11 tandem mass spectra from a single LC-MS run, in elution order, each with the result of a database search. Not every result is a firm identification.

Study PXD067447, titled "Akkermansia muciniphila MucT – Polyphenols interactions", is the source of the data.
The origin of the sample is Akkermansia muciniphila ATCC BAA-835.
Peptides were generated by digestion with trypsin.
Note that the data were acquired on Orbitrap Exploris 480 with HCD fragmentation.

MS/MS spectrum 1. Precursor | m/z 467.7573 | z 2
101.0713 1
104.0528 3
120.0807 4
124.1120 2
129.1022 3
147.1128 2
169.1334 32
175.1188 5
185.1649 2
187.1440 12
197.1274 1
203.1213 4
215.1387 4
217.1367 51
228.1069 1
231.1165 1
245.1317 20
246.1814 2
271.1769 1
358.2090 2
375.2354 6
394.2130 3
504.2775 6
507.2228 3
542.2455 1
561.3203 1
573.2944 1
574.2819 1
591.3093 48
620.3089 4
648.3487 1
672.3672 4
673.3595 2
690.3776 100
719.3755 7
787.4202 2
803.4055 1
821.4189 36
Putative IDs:
  IMVSESLR (prob. 98%)
Error: +5.0 ppm
Matched intensity: 76%
Cleavages seen: 6 of 7
Observed mass: 933.500 Da
Fragment assignments:
101.0713 1 none
104.0528 3 imm. M
120.0807 4 none
124.1120 2 none
129.1022 3 none
147.1128 2 none
169.1334 32 none
175.1188 5 y1
185.1649 2 none
187.1440 12 none
197.1274 1 none
203.1213 4 internal-MV-CO
215.1387 4 none
217.1367 51 a2
228.1069 1 none
231.1165 1 internal-MV
245.1317 20 b2
246.1814 2 none
271.1769 1 y2-NH3
358.2090 2 y3-NH3
375.2354 6 y3
394.2130 3 none
504.2775 6 y4
507.2228 3 none
542.2455 1 none
561.3203 1 none
573.2944 1 y5-H2O
574.2819 1 y5-NH3
591.3093 48 y5
620.3089 4 none
648.3487 1 none
672.3672 4 y6-H2O
673.3595 2 none
690.3776 100 y6
719.3755 7 none
787.4202 2 none
803.4055 1 y7-H2O
821.4189 36 y7

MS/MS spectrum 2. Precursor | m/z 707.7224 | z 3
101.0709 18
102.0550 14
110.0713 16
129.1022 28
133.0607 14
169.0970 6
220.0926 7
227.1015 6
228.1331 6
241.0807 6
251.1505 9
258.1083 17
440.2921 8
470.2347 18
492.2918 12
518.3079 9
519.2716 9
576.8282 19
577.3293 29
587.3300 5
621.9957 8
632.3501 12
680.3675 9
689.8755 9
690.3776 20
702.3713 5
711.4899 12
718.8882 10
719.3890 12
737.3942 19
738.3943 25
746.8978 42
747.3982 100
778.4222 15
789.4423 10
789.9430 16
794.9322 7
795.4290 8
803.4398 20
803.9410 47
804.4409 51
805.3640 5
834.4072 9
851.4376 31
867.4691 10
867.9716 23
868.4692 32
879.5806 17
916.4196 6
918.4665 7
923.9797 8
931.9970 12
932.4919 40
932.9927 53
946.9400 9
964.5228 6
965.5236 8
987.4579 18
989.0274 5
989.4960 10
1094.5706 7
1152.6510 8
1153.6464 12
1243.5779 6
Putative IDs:
  MEGIRAEEAPASPAPVRLVK (prob. 60%)
  other (prob. 40%)
Observed mass: 2120.145 Da
Fragment assignments:
101.0709 18 none
102.0550 14 imm. E
110.0713 16 none
129.1022 28 y1-H2O
133.0607 14 none
169.0970 6 none
220.0926 7 none
227.1015 6 none
228.1331 6 none
241.0807 6 none
251.1505 9 none
258.1083 17 none
440.2921 8 y8^2
470.2347 18 none
492.2918 12 none
518.3079 9 none
519.2716 9 none
576.8282 19 none
577.3293 29 none
587.3300 5 none
621.9957 8 none
632.3501 12 none
680.3675 9 none
689.8755 9 none
690.3776 20 none
702.3713 5 none
711.4899 12 y6
718.8882 10 none
719.3890 12 none
737.3942 19 none
738.3943 25 none
746.8978 42 none
747.3982 100 none
778.4222 15 none
789.4423 10 none
789.9430 16 none
794.9322 7 none
795.4290 8 none
803.4398 20 none
803.9410 47 none
804.4409 51 none
805.3640 5 none
834.4072 9 none
851.4376 31 none
867.4691 10 none
867.9716 23 none
868.4692 32 none
879.5806 17 y8
916.4196 6 b8
918.4665 7 none
923.9797 8 none
931.9970 12 none
932.4919 40 none
932.9927 53 none
946.9400 9 none
964.5228 6 none
965.5236 8 none
987.4579 18 b9
989.0274 5 none
989.4960 10 none
1094.5706 7 none
1152.6510 8 none
1153.6464 12 none
1243.5779 6 none

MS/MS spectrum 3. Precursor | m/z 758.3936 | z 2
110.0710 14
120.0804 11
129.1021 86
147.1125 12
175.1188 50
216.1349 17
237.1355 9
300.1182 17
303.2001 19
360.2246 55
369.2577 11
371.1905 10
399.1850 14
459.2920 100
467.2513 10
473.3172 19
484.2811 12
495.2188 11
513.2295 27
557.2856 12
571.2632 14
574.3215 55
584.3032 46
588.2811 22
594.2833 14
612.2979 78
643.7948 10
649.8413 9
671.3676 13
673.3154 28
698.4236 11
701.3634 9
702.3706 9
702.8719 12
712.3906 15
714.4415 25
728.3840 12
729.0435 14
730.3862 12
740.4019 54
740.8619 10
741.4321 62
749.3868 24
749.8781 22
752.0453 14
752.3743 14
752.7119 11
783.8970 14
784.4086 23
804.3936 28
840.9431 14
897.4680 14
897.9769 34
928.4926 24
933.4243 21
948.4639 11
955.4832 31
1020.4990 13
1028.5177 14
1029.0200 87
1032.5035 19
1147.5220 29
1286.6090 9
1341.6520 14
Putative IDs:
  VLRDVECLPGGMAR (prob. 99%)
Error: +1.9 ppm
Matched intensity: 22%
Cleavages seen: 7 of 13
Observed mass: 1514.773 Da
Fragment assignments:
110.0710 14 none
120.0804 11 none
129.1021 86 none
147.1125 12 none
175.1188 50 y1
216.1349 17 none
237.1355 9 none
300.1182 17 none
303.2001 19 none
360.2246 55 none
369.2577 11 b3
371.1905 10 none
399.1850 14 none
459.2920 100 none
467.2513 10 b4-NH3
473.3172 19 none
484.2811 12 b4
495.2188 11 none
513.2295 27 none
557.2856 12 none
571.2632 14 y6-NH3
574.3215 55 none
584.3032 46 none
588.2811 22 y6
594.2833 14 none
612.2979 78 none
643.7948 10 y12-NH3^2
649.8413 9 none
671.3676 13 none
673.3154 28 none
698.4236 11 none
701.3634 9 y7
702.3706 9 none
702.8719 12 none
712.3906 15 b6
714.4415 25 none
728.3840 12 none
729.0435 14 none
730.3862 12 none
740.4019 54 none
740.8619 10 none
741.4321 62 none
749.3868 24 parent-H2O^2
749.8781 22 parent-NH3^2
752.0453 14 none
752.3743 14 none
752.7119 11 none
783.8970 14 none
784.4086 23 none
804.3936 28 y8
840.9431 14 none
897.4680 14 none
897.9769 34 none
928.4926 24 b8
933.4243 21 y9
948.4639 11 none
955.4832 31 none
1020.4990 13 none
1028.5177 14 none
1029.0200 87 none
1032.5035 19 y10
1147.5220 29 y11
1286.6090 9 y12-NH3
1341.6520 14 b13

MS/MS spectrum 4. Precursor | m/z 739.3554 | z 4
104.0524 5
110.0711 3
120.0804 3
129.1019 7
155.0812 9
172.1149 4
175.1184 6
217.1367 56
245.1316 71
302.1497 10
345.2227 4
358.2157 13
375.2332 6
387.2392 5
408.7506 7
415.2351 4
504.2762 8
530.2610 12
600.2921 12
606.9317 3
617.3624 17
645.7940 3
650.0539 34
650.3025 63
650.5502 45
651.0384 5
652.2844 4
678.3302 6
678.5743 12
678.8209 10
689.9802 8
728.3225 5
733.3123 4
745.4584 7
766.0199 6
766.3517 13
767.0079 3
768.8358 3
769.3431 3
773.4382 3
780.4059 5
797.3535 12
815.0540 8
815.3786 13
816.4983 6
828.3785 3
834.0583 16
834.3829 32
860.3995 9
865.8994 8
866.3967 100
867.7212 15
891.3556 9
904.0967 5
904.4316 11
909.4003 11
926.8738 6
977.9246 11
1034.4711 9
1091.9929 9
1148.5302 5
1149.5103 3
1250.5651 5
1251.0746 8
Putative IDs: no peptide assigned
Observed mass: 2953.392 Da
Some peaks fit a peptide that may have been co-isolated: MLLPGFIDIHSHGAGGCDTCDAKLESLR, charge 4, m/z 739.86; its peaks: y1 175.12, b2 245.13, b3 358.22, y3 375.23, y4 504.28, y5 617.36, y6 745.46, y7 816.50

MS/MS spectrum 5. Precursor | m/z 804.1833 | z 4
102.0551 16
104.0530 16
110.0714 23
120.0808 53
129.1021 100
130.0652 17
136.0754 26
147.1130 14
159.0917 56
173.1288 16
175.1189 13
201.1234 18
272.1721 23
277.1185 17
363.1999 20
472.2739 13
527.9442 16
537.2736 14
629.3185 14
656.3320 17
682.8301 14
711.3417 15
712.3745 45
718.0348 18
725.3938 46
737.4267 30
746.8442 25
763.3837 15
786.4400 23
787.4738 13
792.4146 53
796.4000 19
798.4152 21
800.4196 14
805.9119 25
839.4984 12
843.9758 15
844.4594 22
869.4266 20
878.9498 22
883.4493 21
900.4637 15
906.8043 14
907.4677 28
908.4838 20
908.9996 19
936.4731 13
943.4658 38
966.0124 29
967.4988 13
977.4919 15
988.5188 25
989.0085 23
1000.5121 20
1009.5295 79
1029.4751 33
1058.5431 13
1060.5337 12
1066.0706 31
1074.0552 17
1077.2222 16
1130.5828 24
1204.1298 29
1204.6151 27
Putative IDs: not identified
Observed mass: 3212.704 Da

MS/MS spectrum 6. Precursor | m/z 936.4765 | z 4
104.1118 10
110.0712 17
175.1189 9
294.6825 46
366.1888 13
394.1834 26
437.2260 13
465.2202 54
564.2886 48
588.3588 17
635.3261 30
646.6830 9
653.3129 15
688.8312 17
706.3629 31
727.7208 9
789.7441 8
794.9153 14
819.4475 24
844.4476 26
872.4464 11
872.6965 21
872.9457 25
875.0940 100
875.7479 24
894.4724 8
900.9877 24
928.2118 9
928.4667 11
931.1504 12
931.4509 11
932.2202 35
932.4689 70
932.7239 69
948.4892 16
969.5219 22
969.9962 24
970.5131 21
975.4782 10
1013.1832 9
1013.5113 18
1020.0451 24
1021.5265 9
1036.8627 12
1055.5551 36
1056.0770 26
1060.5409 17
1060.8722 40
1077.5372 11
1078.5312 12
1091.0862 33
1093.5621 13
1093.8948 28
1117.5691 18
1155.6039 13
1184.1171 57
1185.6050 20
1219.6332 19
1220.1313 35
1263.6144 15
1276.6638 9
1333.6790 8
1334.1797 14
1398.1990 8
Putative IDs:
  AGQHAVAALEENNAGEAATHLVQATQALAAMDGISRR (prob. 99%)
Error: +4.4 ppm
Matched intensity: 74%
Cleavages seen: 22 of 36
Observed mass: 3741.877 Da
Fragment assignments:
104.1118 10 none
110.0712 17 imm. H
175.1189 9 y1
294.6825 46 y5^2
366.1888 13 a4
394.1834 26 b4
437.2260 13 a5
465.2202 54 b5
564.2886 48 b6
588.3588 17 y5
635.3261 30 b7
646.6830 9 y18^3
653.3129 15 b13^2
688.8312 17 b14^2
706.3629 31 b8
727.7208 9 y21^3
789.7441 8 y23^3
794.9153 14 y15^2
819.4475 24 b9
844.4476 26 y16^2
872.4464 11 y34^4
872.6965 21 y34^4 isotope
872.9457 25 y34^4 2nd isotope
875.0940 100 none
875.7479 24 none
894.4724 8 none
900.9877 24 y17^2
928.2118 9 none
928.4667 11 none
931.1504 12 none
931.4509 11 none
932.2202 35 parent-NH3^4
932.4689 70 y27^3
932.7239 69 none
948.4892 16 b10
969.5219 22 y18^2
969.9962 24 none
970.5131 21 none
975.4782 10 y28^3
1013.1832 9 y29^3
1013.5113 18 y29^3 isotope
1020.0451 24 y19^2
1021.5265 9 none
1036.8627 12 y30^3
1055.5551 36 y20^2
1056.0770 26 none
1060.5409 17 y31^3
1060.8722 40 y31^3 isotope
1077.5372 11 b11
1078.5312 12 b11 isotope
1091.0862 33 y21^2
1093.5621 13 y32^3
1093.8948 28 y32^3 isotope
1117.5691 18 none
1155.6039 13 y22^2
1184.1171 57 y23^2
1185.6050 20 none
1219.6332 19 y24^2
1220.1313 35 y24^2 isotope
1263.6144 15 none
1276.6638 9 y25^2
1333.6790 8 y26^2
1334.1797 14 y26^2 isotope
1398.1990 8 y27^2

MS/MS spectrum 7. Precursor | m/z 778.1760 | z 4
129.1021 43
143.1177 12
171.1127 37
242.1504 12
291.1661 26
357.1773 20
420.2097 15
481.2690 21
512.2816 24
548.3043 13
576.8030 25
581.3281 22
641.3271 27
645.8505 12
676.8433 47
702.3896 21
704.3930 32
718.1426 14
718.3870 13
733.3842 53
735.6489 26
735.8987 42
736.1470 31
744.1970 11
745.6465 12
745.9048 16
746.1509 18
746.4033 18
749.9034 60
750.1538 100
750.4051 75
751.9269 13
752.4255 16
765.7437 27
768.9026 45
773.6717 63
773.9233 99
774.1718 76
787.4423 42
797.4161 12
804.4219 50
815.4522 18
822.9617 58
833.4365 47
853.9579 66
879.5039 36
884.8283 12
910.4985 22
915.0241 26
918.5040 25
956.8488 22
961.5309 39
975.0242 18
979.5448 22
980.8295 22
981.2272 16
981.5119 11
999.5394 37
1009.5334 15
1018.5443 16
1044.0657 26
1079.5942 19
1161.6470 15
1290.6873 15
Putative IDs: not identified
Observed mass: 3108.675 Da

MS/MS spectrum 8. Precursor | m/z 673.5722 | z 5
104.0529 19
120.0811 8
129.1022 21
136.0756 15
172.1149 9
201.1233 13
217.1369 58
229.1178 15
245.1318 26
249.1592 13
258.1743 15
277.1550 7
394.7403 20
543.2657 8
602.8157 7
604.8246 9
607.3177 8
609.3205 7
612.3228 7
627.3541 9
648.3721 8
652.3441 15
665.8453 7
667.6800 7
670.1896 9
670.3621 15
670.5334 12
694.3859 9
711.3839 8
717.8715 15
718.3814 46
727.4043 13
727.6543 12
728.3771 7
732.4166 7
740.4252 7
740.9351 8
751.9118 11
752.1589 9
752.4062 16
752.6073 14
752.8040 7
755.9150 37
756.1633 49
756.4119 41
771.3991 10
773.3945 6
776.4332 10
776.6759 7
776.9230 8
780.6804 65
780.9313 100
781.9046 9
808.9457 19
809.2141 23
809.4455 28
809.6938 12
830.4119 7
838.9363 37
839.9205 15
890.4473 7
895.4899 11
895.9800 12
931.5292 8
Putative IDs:
  MLVNTTDRAPALGYAILKNLAYADGLRVSTR (prob. 60%)
  other (prob. 40%)
Observed mass: 3362.825 Da
Fragment assignments:
104.0529 19 imm. M
120.0811 8 none
129.1022 21 none
136.0756 15 imm. Y
172.1149 9 none
201.1233 13 none
217.1369 58 a2
229.1178 15 none
245.1318 26 b2
249.1592 13 none
258.1743 15 none
277.1550 7 none
394.7403 20 y7^2
543.2657 8 none
602.8157 7 none
604.8246 9 y11^2
607.3177 8 none
609.3205 7 none
612.3228 7 none
627.3541 9 none
648.3721 8 none
652.3441 15 none
665.8453 7 none
667.6800 7 none
670.1896 9 none
670.3621 15 none
670.5334 12 none
694.3859 9 y19^3
711.3839 8 none
717.8715 15 none
718.3814 46 y13^2
727.4043 13 none
727.6543 12 none
728.3771 7 none
732.4166 7 none
740.4252 7 none
740.9351 8 none
751.9118 11 none
752.1589 9 none
752.4062 16 none
752.6073 14 none
752.8040 7 none
755.9150 37 none
756.1633 49 none
756.4119 41 none
771.3991 10 none
773.3945 6 none
776.4332 10 none
776.6759 7 none
776.9230 8 none
780.6804 65 none
780.9313 100 none
781.9046 9 none
808.9457 19 none
809.2141 23 none
809.4455 28 none
809.6938 12 none
830.4119 7 none
838.9363 37 none
839.9205 15 none
890.4473 7 none
895.4899 11 none
895.9800 12 none
931.5292 8 none

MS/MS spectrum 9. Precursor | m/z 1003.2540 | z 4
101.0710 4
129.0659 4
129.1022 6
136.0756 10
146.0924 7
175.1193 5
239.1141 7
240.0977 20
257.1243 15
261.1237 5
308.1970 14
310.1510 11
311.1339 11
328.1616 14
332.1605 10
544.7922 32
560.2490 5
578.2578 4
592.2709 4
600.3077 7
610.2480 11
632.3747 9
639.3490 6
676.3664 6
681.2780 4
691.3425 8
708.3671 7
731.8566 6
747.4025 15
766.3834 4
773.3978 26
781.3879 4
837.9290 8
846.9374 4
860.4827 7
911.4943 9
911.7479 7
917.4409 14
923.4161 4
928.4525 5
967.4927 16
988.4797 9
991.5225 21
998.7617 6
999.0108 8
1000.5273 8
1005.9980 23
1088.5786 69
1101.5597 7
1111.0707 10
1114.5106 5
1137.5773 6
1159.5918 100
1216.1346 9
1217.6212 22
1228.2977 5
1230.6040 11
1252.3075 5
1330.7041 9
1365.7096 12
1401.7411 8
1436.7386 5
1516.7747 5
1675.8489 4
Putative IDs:
  QQAPSTIGYADGKYVLPPLPYAYDALEPMLDEKTVR (prob. 90%)
Error: -7.8 ppm
Matched intensity: 79%
Cleavages seen: 16 of 35
Observed mass: 4008.987 Da
Fragment assignments:
101.0710 4 a1
129.0659 4 none
129.1022 6 none
136.0756 10 imm. Y
146.0924 7 none
175.1193 5 y1
239.1141 7 b2-H2O
240.0977 20 b2-NH3
257.1243 15 b2
261.1237 5 internal-PY
308.1970 14 internal-LPP
310.1510 11 b3-H2O
311.1339 11 b3-NH3
328.1616 14 b3
332.1605 10 internal-PYA
544.7922 32 y9^2
560.2490 5 none
578.2578 4 none
592.2709 4 none
600.3077 7 y10-H2O^2
610.2480 11 internal-PYAYD
632.3747 9 y5
639.3490 6 internal-PPLPYA
676.3664 6 none
681.2780 4 none
691.3425 8 none
708.3671 7 b7-H2O
731.8566 6 b14-H2O^2
747.4025 15 y6
766.3834 4 none
773.3978 26 y20^3
781.3879 4 b15-H2O^2
837.9290 8 b16-H2O^2
846.9374 4 b16^2
860.4827 7 y7
911.4943 9 none
911.7479 7 none
917.4409 14 none
923.4161 4 none
928.4525 5 b9-H2O
967.4927 16 none
988.4797 9 none
991.5225 21 y8
998.7617 6 parent-H2O^4
999.0108 8 parent-NH3^4
1000.5273 8 b19^2
1005.9980 23 y17^2
1088.5786 69 y9
1101.5597 7 none
1111.0707 10 y19^2
1114.5106 5 b11-H2O
1137.5773 6 none
1159.5918 100 y20^2
1216.1346 9 y21^2
1217.6212 22 y10
1228.2977 5 y33^3
1230.6040 11 none
1252.3075 5 none
1330.7041 9 y11
1365.7096 12 none
1401.7411 8 y12
1436.7386 5 none
1516.7747 5 y13
1675.8489 4 b16-NH3

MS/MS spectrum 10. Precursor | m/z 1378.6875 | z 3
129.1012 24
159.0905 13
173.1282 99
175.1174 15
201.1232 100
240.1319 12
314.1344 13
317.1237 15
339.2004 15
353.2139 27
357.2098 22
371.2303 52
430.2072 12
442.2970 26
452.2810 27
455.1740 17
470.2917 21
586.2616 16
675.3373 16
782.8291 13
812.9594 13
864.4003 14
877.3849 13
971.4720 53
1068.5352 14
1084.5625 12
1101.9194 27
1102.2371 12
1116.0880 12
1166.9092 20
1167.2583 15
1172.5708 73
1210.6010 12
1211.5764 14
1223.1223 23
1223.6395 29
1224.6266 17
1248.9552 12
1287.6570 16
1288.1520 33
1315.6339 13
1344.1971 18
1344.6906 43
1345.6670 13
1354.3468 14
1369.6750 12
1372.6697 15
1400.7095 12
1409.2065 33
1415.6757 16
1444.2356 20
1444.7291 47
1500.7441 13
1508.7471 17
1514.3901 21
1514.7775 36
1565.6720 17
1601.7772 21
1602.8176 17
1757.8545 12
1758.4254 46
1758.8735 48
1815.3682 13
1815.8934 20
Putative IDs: no reliable match
Observed mass: 4133.041 Da

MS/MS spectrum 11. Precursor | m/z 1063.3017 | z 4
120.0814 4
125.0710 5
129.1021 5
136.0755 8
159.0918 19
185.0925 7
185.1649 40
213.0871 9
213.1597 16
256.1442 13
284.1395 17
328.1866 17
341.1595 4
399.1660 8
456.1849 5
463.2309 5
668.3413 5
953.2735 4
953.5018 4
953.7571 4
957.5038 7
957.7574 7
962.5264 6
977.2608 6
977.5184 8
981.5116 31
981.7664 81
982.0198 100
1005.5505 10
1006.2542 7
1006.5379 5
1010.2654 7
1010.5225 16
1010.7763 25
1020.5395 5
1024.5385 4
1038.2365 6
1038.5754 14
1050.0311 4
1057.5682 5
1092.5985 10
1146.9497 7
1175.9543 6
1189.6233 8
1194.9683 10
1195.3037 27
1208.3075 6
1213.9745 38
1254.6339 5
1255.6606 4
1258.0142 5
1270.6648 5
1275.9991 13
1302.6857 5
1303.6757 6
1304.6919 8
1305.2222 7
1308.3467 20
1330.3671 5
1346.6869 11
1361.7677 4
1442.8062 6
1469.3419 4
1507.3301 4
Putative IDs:
  VIDPWGGSYYVEYLTNELIRKGWAHLQEVEKLGGMAK (prob. 90%)
Error: +2.5 ppm
Matched intensity: 73%
Cleavages seen: 15 of 36
Observed mass: 4249.178 Da
Fragment assignments:
120.0814 4 none
125.0710 5 none
129.1021 5 y1-H2O
136.0755 8 imm. Y
159.0918 19 imm. W
185.0925 7 none
185.1649 40 a2
213.0871 9 none
213.1597 16 b2
256.1442 13 none
284.1395 17 none
328.1866 17 b3
341.1595 4 none
399.1660 8 none
456.1849 5 none
463.2309 5 y5
668.3413 5 b6
953.2735 4 none
953.5018 4 none
953.7571 4 none
957.5038 7 none
957.7574 7 none
962.5264 6 none
977.2608 6 none
977.5184 8 none
981.5116 31 y34^4
981.7664 81 y34^4 isotope
982.0198 100 y34^4 2nd isotope
1005.5505 10 none
1006.2542 7 none
1006.5379 5 none
1010.2654 7 y35^4
1010.5225 16 y35^4 isotope
1010.7763 25 y35^4 2nd isotope
1020.5395 5 none
1024.5385 4 none
1038.2365 6 y27^3
1038.5754 14 y27^3 isotope
1050.0311 4 none
1057.5682 5 none
1092.5985 10 y28^3
1146.9497 7 y29^3
1175.9543 6 y30^3
1189.6233 8 y11
1194.9683 10 y31^3
1195.3037 27 y31^3 isotope
1208.3075 6 none
1213.9745 38 y32^3
1254.6339 5 none
1255.6606 4 none
1258.0142 5 none
1270.6648 5 none
1275.9991 13 y33^3
1302.6857 5 y12
1303.6757 6 none
1304.6919 8 y23^2
1305.2222 7 none
1308.3467 20 y34^3
1330.3671 5 none
1346.6869 11 y35^3
1361.7677 4 none
1442.8062 6 y25^2
1469.3419 4 none
1507.3301 4 y26^2